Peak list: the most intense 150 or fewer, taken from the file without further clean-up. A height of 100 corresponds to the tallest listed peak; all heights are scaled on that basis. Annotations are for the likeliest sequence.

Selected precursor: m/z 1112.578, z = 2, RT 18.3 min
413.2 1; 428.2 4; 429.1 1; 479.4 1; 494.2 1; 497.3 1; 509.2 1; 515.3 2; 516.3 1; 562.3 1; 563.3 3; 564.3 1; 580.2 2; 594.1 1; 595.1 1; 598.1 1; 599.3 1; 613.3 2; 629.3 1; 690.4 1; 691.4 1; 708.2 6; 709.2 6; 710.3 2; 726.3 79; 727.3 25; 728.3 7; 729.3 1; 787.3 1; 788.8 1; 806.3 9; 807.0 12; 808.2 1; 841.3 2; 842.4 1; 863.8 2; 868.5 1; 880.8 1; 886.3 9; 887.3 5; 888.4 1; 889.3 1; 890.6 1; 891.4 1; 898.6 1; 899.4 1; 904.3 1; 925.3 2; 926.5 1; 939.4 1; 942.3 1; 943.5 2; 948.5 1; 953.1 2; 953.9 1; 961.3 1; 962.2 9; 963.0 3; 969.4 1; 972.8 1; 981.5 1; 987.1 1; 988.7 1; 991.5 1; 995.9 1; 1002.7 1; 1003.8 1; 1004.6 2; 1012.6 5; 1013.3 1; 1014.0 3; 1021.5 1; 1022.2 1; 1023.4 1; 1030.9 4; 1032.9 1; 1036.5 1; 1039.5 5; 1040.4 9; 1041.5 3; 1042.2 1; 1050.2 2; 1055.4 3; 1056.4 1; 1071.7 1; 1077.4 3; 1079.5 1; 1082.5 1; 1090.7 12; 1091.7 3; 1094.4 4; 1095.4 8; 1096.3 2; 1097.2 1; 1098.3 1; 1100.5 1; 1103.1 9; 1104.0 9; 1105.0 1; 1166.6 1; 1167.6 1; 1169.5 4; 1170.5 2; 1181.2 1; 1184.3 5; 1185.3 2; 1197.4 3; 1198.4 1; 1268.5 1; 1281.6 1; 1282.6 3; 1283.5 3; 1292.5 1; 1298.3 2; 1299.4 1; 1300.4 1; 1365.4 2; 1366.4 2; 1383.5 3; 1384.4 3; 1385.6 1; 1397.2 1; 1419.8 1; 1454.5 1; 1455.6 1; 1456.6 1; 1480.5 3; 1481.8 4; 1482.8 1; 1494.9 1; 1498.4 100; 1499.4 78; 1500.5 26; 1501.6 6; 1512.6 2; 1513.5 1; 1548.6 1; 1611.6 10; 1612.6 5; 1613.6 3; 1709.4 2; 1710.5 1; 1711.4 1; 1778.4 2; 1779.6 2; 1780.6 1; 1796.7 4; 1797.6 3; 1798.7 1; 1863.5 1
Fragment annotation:
ion	m/z
b14	1498.4
y7	726.3
b14 iso1	1499.4
y7 iso1	727.3
y15	1611.6
y18^2	962.2
y15^2	806.3
b10	1040.4
p-H2O^2	1103.1
y7-NH3	709.2
y7-H2O	708.2
y11	1184.3
y15 iso1	1612.6
b17	1796.7
b11	1169.5
y4	428.2
b10 iso1	1041.5
b12	1282.6
b14-H2O	1480.5
b13	1383.5
y10	1055.4
b17 iso1	1797.6
b13 iso1	1384.4
b12 iso1	1283.5
y11 iso1	1185.3
y8	841.3
y5	515.3
y7-NH3 iso1	710.3
b11 iso1	1170.5
y8 iso1	842.4
y5 iso1	516.3
y4 iso1	429.1
y10 iso1	1056.4
Assignment: TVTPVDVGRDELTDPNSPLAK - 0.99
Modified residues: none | Monoisotopic mass: 2223.1383 Da | Bond coverage: 9 of 20 | Residues the ladder does not order: T1-T3, P4-D6, V7-D10, P15-N16, P18-K21

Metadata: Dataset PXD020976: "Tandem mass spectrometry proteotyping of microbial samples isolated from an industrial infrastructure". Digestion was done with trypsin. Data acquired on LTQ Orbitrap. Fragment tolerance: 0.5 m/z.